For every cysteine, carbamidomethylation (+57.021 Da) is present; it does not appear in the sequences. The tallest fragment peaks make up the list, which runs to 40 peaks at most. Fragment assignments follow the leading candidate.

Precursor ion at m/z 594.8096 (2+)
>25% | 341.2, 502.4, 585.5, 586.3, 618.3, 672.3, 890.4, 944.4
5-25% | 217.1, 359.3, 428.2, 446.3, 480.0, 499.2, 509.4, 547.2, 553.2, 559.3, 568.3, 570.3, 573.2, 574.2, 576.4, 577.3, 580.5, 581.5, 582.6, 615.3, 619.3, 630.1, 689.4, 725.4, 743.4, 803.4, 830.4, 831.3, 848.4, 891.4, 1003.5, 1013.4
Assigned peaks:
217.1,a2
341.2,y3
359.3,b3
428.2,y4 or b4-H2O
446.3,b4
499.2,b5-H2O
559.3,y5
585.5,precursor-H2O^2
672.3,y6
725.4,y7-H2O
743.4,y7 or b7-H2O
830.4,y8 or b8-H2O
848.4,b8
944.4,y9
Likeliest peptide: MLNSAIMSPPK [confident]
Molecular formula: C51H89N13O15S2
Mass error: +0.3 ppm
Share of listed intensity explained: 40%
Observed mass: 1187.605 Da

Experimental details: Origin (species): Magallana gigas. Experimental condition: material: gill mitochondria; extract: phosphoprotein-enriched mitochondrial proteins. Cleaved with trypsin. Fragmentation: CID. Fragments were measured at unit resolution, so match them within 0.5 m/z.